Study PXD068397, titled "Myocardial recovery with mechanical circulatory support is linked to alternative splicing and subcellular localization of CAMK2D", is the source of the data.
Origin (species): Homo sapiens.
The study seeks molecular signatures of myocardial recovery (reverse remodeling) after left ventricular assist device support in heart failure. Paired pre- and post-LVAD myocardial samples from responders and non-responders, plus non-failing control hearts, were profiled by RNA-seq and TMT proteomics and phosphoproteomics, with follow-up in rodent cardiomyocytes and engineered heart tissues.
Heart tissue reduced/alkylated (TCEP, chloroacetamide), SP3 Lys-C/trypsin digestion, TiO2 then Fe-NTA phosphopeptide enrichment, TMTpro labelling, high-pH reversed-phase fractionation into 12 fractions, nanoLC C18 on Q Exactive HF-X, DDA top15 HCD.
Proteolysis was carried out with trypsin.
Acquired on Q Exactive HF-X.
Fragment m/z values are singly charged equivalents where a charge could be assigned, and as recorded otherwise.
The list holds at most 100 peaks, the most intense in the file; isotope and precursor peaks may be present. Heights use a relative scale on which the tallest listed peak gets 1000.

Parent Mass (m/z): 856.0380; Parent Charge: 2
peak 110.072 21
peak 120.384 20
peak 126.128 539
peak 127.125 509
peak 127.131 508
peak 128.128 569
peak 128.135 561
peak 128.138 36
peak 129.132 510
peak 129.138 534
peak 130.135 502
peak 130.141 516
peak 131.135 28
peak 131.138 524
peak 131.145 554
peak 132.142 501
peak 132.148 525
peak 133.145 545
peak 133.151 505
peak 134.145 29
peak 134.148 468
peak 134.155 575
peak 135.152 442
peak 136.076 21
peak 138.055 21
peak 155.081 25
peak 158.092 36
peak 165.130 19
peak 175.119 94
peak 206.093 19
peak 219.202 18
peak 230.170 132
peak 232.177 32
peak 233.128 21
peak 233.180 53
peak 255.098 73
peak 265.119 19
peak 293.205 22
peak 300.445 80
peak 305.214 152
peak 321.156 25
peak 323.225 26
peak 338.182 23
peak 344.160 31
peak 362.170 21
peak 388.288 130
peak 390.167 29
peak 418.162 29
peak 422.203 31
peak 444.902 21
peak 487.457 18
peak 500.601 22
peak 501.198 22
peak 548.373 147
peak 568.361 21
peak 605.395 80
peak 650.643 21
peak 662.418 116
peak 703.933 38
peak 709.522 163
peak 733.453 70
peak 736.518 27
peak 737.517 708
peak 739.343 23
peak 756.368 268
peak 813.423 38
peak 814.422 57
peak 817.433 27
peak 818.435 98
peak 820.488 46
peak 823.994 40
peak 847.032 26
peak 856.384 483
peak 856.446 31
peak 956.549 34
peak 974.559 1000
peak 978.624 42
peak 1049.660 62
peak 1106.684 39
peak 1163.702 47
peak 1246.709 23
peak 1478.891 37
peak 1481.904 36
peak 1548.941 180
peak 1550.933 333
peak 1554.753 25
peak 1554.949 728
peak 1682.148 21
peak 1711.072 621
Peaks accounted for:
y2 +PK[+304.2071]: 548.373
y3 +G: 605.395
y4 +G: 662.418
y5 +A: 733.453
y6 +S: 820.488
y8 +PG: 974.559
b1 +[+304.2071]-K[+304.2071]: 737.517
b4 +PGS: 978.624
b5 +A: 1049.660
b6 +G: 1106.684
b7 +G: 1163.702
y8-H2O: 956.549
a1: 709.522
prec-H2O(2+): 847.032
prec: 1711.072
tag ion: 305.214
reporter ion: 126.128
reporter ion: 127.125
reporter ion: 127.131
reporter ion: 128.128
reporter ion: 128.135
reporter ion: 128.138
reporter ion: 129.132
reporter ion: 129.138
reporter ion: 130.135
reporter ion: 130.141
reporter ion: 131.135
reporter ion: 131.138
reporter ion: 131.145
reporter ion: 132.142
reporter ion: 132.148
reporter ion: 133.145
reporter ion: 133.151
reporter ion: 134.145
reporter ion: 134.148
reporter ion: 134.155
reporter ion: 135.152
Putative IDs:
1) [+304.2071]-K[+304.2071]PGSAGGPK[+304.2071] (confident, 99%)
Molecular formula: C58[13C]21H134N14[15N]6O20 | Precursor mass error: +0.3 ppm | Explained intensity: 78% | Bonds covered: 6 of 8 | Protein: CLIP-associating protein 2 (CLASP2, O75122) | Organism: Homo sapiens | Neutral mass: 1710.061 Da